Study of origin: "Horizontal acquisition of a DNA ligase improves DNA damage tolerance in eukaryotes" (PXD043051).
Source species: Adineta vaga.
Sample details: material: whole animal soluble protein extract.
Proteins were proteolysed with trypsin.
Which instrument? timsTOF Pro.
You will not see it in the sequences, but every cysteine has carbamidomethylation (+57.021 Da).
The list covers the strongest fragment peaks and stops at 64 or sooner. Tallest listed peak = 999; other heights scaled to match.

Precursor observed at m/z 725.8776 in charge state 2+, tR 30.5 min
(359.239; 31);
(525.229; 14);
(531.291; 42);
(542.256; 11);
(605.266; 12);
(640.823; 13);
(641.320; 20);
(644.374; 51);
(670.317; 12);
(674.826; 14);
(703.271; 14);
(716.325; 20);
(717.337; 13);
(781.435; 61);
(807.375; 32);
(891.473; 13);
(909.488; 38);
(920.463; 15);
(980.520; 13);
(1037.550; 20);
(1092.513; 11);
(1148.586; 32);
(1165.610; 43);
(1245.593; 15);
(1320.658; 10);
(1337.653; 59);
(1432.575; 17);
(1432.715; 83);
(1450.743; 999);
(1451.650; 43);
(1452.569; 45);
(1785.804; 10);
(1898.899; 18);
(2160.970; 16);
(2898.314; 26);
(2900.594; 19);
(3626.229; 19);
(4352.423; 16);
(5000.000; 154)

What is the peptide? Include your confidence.
IGNEGAQHLGDALR (prob. 0.99)

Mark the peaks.
359.239 y3 | 531.291 y5 | 644.374 y6 | 781.435 y7 | 909.488 y8 | 980.520 y9 | 1037.550 y10 | 640.823 y12 2+ | 1337.653 y13 | 542.256 b6 | 670.317 b7 | 807.375 b8 | 920.463 b9 | 1092.513 b11 | 891.473 y8-H2O | 1148.586 y11-H2O | 525.229 b6-NH3 | 1450.743 precursor

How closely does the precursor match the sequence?
+5.7 ppm, based on a calculated m/z of 725.8735.

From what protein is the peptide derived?
ADP ribosyltransferase domain-containing protein (BJG266_LOCUS39651, A0A815NHK5, Adineta steineri), residues 948 to 961; number of other genes with the same peptide: 2.

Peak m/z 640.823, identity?
The identity of the m/z 640.823 peak is y12 2+: the last 12 residues (NEGAQHLGDALR), charge 2+.

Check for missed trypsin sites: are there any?
The peptide contains none.